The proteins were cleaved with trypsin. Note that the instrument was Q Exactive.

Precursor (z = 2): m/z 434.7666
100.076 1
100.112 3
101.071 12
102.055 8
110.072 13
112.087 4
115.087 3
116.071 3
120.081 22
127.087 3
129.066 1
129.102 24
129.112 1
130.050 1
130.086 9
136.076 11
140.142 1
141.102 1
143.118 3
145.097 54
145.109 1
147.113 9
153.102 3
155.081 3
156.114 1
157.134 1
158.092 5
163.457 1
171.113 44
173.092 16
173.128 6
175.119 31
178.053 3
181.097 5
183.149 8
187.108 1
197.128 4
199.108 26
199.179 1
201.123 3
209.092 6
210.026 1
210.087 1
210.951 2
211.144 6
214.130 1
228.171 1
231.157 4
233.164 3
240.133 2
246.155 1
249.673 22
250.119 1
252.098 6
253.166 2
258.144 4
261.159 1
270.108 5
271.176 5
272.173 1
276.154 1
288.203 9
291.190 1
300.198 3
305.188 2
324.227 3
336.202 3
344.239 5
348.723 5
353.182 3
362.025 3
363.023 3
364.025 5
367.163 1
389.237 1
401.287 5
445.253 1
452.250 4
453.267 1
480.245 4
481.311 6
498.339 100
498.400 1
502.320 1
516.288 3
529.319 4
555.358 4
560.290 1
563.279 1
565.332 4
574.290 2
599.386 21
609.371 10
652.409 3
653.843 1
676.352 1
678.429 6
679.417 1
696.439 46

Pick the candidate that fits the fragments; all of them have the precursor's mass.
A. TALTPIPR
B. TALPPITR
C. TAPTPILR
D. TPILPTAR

C, sequence TAPTPILR. Compare the matched b and y ions: 5 for A, 4 for B, 10 for C and 3 for D.

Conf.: 99%
Explained peaks: y1 = 175.119, y2 = 288.203, y3 = 401.287, y4 = 498.339, y4 2+ = 249.673, y5 = 599.386, y5 2+ = 300.198, y6 = 696.439, y6 2+ = 348.723, b2 = 173.092, y1-NH3 = 158.092, y2-NH3 = 271.176, y4-NH3 = 481.311, y5-H2O 2+ = 291.190, y6-H2O = 678.429, y6-NH3 = 679.417, b2-H2O = 155.081, b4-H2O = 353.182, a2 = 145.097, int PT-CO = 171.113, int PT-H2O = 181.097, int PI-CO = 183.149, int PT = 199.108, int PI = 211.144, int PIL = 324.227, immonium R-NH3 = 112.087, immonium R = 129.112